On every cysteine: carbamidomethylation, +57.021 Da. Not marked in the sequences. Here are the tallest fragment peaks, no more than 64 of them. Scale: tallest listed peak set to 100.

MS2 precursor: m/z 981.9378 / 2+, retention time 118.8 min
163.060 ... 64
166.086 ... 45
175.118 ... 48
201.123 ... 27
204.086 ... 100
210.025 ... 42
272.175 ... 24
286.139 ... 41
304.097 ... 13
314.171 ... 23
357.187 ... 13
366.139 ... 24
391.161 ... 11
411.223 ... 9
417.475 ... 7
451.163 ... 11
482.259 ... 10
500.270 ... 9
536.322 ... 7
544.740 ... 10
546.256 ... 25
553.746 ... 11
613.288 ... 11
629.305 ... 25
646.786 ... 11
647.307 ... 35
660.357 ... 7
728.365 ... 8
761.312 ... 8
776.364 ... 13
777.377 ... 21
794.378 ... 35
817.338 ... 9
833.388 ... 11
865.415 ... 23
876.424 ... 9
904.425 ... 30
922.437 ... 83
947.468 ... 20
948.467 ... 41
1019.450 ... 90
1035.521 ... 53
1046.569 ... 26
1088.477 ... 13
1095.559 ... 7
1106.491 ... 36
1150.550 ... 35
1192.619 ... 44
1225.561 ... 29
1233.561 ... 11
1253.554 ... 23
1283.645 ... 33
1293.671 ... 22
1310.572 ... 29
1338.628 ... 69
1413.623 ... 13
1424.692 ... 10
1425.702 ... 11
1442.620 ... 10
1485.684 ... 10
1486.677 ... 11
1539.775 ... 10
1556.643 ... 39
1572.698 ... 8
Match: TGGAADRFGADSFGMDLGAF (99%)
Modifications: none
Monoisotopic mass: 1961.8578 Da
Bonds covered: 10 of 19
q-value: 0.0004
Protein: Fibrinogen alpha chain (LOC106578169, A0A1S3N9Y0)
Location: 446-465
Protein's organism: Salmo salar
Measured neutral mass: 1961.861 Da
Specificity: one end was not made by the enzyme
Order taken from the database: T1-R7, M15-D16, L17-A19
Ion assignments: b11 (1019.450); y1 (166.086); DLG internal (286.139); b16 (1556.643); b12 (1106.491); b10 (904.425); a13 (1225.561); b14 (1310.572); b7 (629.305); b13 (1253.554); GMD internal (304.097); b8 (776.364); b12-H2O (1088.477); b9 (833.388); FGMD internal (451.163); b14-H2O++ (646.786); b12++ (553.746); FGAD internal (391.161); b12-H2O++ (544.740)

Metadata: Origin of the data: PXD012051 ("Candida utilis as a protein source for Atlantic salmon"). In terms of species, the sample is from Salmo salar. Recorded for this sample: material: blood plasma. Protein cleavage by trypsin. Acquisition was done on Q Exactive.